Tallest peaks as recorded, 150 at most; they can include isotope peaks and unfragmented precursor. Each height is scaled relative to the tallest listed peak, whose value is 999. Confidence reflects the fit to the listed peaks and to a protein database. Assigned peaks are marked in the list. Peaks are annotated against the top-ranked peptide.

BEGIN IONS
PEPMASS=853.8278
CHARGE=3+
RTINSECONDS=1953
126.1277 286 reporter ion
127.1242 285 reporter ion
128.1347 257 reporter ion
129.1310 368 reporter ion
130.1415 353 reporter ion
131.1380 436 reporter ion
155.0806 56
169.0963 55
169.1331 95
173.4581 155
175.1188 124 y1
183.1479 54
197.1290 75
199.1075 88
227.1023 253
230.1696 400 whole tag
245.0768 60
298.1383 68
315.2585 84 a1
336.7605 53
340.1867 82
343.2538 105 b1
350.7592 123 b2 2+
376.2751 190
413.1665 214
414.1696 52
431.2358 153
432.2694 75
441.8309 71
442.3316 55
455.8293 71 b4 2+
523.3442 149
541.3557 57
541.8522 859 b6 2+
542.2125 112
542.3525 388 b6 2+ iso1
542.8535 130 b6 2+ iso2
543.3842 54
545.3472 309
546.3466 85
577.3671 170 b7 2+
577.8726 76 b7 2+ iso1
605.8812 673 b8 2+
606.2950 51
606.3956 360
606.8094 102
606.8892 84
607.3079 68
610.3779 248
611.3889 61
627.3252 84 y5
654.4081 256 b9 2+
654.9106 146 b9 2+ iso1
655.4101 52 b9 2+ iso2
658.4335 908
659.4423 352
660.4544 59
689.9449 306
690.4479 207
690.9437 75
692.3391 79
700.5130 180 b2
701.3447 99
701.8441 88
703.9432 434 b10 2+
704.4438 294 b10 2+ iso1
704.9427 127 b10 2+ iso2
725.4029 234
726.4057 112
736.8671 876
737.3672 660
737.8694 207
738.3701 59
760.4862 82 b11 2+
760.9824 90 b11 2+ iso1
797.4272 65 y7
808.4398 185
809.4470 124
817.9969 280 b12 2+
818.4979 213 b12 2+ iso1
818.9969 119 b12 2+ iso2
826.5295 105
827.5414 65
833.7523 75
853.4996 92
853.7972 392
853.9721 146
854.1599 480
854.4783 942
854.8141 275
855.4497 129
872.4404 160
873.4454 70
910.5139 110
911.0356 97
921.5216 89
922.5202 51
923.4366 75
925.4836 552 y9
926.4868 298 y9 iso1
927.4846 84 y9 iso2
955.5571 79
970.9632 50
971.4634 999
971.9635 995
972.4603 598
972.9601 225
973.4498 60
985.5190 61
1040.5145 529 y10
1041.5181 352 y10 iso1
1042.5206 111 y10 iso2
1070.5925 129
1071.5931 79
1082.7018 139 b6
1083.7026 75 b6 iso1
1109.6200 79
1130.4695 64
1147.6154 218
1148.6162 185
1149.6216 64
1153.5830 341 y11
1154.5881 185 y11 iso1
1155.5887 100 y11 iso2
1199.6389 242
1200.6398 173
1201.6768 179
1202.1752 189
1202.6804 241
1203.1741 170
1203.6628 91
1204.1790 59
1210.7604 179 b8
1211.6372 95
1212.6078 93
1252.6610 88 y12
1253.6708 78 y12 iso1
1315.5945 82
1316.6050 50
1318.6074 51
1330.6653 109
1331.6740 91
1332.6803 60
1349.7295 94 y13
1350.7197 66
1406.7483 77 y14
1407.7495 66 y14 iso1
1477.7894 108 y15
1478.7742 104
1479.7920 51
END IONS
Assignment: (tmt)-LK(tmt)PIGDAGPVIDAGGIFAYAR - medium / (tmt)-LK(tmt)PLGDAGPVIDAGGIFAYAR - very low
Leucine and isoleucine cannot be told apart here.

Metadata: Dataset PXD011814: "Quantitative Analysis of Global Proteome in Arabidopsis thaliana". The sample was prepared from Arabidopsis thaliana. Liquid nitrogen grinding, urea lysis, TCA precipitation, trypsin digestion, TMT 6-plex labelling, high pH RP-HPLC into 18 fractions, nanoLC-MS/MS on Q Exactive with EASY-nLC 1000. Sample conditions: material: seedling. The proteins were cleaved with trypsin. Tandem mass spectra were obtained on Q Exactive by means of HCD fragmentation.